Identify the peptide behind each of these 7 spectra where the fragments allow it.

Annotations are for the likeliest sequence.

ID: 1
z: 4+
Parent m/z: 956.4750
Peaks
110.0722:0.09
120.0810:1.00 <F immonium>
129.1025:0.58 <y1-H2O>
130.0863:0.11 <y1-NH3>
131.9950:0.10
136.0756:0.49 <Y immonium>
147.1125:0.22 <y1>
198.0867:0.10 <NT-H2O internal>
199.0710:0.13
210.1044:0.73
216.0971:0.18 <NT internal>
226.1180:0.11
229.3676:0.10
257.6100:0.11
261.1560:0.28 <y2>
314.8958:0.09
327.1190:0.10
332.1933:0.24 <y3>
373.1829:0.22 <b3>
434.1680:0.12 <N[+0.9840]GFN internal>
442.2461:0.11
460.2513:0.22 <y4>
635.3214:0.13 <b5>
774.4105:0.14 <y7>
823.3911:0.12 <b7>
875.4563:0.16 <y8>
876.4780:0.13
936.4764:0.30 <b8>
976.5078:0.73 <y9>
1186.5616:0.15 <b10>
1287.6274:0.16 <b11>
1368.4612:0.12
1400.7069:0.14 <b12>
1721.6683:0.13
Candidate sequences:
- RTDVYTSLSYTLNDKGSALGVN[+0.9840]GFNTATTTNVQANK: 70%
- RTDVYTSLSYTLNDKGSALGVNGFN[+0.9840]TATTTNVQANK: 10%
- RTDVYTSLSYTLN[+0.9840]DKGSALGVNGFNTATTTNVQANK: 5%

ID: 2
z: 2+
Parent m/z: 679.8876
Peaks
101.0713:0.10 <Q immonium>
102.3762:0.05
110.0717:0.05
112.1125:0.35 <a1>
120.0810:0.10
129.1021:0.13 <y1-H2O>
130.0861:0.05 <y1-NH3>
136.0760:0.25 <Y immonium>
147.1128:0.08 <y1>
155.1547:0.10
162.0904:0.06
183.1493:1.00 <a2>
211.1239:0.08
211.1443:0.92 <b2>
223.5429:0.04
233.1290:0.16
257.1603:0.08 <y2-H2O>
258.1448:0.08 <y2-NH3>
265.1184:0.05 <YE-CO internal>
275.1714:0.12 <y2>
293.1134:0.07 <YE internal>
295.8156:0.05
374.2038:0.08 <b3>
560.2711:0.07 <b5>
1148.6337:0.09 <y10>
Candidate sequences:
- [+26.0157]-LAYEGIQALVQK: 40%

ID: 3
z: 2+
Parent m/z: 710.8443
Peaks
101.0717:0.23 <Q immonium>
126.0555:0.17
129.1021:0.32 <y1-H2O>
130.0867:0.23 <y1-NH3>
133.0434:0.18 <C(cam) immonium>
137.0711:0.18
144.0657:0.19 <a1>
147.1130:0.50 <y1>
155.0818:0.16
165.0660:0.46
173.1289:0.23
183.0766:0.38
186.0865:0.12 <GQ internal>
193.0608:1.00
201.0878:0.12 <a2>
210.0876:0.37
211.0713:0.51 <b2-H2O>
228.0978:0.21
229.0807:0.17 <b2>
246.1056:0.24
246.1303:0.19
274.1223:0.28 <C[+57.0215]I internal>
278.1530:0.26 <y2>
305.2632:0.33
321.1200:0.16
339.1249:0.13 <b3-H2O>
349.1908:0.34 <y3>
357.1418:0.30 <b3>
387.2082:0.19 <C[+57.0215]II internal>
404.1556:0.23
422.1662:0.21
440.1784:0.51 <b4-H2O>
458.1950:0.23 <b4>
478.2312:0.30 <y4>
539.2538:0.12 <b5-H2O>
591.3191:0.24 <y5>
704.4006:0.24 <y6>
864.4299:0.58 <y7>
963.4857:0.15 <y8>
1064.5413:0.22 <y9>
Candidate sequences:
- [+42.0106]-EGQTVC[+57.0215]IIEAMK: 75%

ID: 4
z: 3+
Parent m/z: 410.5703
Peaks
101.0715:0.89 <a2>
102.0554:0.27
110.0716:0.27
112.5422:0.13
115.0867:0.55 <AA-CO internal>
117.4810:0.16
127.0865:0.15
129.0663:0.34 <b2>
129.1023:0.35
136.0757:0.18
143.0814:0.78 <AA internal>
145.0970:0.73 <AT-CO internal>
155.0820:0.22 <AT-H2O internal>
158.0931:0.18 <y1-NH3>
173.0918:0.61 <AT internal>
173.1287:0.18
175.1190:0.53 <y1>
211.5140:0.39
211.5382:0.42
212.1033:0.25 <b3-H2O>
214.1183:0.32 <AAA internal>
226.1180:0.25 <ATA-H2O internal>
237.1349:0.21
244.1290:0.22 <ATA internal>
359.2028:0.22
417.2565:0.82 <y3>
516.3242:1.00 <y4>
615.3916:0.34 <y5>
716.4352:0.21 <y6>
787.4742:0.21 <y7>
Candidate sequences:
- GATAAAATVVGK[+57.0215]R: 75%

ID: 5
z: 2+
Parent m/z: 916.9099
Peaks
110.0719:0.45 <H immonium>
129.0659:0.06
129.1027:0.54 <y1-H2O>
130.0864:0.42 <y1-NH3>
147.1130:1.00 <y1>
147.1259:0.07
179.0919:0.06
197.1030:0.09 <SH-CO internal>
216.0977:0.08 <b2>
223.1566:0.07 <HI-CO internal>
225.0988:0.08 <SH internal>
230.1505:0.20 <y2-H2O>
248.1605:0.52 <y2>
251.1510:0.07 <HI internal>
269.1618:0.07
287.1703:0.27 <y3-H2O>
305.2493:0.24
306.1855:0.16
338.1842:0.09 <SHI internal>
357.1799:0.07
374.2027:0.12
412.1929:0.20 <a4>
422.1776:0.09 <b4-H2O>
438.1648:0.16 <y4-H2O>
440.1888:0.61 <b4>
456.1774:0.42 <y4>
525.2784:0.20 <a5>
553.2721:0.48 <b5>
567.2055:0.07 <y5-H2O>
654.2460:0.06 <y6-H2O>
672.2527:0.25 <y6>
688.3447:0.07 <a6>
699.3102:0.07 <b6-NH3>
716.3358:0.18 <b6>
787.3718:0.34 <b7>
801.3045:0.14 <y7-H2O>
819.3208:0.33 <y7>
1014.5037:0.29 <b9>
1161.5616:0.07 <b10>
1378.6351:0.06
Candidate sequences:
- TNSHIYAQVFSEC[+47.9847]GTK: 90%
Share of listed intensity explained: 90%; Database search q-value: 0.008

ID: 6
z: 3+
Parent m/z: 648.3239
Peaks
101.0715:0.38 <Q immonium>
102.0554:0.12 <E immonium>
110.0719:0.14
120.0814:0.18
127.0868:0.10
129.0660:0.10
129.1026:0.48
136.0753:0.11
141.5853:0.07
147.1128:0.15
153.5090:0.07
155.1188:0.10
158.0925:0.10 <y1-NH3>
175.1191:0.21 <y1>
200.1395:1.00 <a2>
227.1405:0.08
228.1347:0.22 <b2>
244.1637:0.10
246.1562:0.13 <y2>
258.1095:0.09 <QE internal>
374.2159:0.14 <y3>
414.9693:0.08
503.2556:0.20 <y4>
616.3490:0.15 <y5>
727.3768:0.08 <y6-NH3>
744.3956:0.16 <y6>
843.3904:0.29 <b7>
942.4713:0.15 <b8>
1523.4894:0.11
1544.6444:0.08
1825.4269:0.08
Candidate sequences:
- [+57.0215]-GLTQRDDVQEQLEQAR: 75%

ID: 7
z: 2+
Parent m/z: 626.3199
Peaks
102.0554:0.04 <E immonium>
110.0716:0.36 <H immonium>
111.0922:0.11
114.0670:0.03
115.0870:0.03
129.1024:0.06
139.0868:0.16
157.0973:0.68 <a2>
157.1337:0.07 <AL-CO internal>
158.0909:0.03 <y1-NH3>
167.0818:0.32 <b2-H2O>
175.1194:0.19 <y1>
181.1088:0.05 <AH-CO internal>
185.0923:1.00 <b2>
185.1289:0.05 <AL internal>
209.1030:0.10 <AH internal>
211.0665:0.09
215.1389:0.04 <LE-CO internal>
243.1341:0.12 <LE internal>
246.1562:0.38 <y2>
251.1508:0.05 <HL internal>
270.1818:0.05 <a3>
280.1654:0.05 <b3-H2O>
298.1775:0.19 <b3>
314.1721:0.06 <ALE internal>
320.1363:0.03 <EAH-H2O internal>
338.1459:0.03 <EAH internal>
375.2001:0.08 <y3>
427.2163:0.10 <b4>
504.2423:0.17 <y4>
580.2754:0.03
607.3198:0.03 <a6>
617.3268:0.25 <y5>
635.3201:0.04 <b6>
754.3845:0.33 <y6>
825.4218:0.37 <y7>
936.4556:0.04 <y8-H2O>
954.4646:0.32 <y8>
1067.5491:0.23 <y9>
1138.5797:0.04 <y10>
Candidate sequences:
- [+42.0106]-AALEAHLEEAR: 85%
Share of listed intensity explained: 92%; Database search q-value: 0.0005

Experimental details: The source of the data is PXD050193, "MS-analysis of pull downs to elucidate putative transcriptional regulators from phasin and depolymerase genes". Organism of origin: Cupriavidus necator H16. Promoter pull-down assays with crude protein extracts of a Ralstonia eutropha (Cupriavidus necator) H16-derived PHA copolymer-producing strain were used to find putative transcriptional regulators of the phasin gene phaP1 and the depolymerase genes phaZ3 and phaZ5. Extracts came from the growth phase (24 h, basal PHA) and the PHA-accumulation phase (72 h) on canola oil. Cleavage enzyme: trypsin. What were the spectra measured on? Q Exactive HF. Fragments with a clear isotope pattern were recalculated as singly charged ions.